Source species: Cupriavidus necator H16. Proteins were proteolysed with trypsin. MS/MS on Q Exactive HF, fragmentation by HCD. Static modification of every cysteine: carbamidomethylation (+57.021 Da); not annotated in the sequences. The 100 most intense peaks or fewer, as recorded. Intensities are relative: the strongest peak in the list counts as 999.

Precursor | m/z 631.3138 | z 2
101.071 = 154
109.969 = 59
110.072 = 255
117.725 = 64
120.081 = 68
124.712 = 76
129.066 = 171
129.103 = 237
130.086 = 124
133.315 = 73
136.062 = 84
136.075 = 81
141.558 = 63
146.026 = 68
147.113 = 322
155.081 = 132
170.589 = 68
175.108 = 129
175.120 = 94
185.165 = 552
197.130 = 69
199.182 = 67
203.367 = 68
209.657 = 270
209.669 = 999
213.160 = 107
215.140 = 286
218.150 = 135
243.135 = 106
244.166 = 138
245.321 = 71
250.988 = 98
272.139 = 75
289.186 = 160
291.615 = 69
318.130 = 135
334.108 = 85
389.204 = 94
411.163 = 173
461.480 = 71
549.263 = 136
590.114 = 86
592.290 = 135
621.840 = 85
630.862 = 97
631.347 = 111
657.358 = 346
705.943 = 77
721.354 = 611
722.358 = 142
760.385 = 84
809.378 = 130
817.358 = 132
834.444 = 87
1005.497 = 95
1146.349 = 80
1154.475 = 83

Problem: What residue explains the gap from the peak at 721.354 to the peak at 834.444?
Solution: The gap amounts to 113.090; the matching residue is leucine or isoleucine (L/I) at residue mass 113.084.

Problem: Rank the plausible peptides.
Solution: AGAGGNIGM[Oxidation]EVAAK (99%)

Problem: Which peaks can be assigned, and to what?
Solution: 101.071: a(2); 129.066: b(2); 129.103: y(1)-H2O; 130.086: y(1)-NH3; 147.113: y(1); 218.150: y(2); 289.186: y(3); 334.108: internal GM[Oxidation]E; 411.163: b(6)-NH3; 657.358: y(7)-CH4SO; 721.354: y(7); 722.358: y(7) M+1; 834.444: y(8); 1005.497: y(10)

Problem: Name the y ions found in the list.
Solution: y1, y2, y3, y7, y8 and y10.

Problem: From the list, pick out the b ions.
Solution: b2.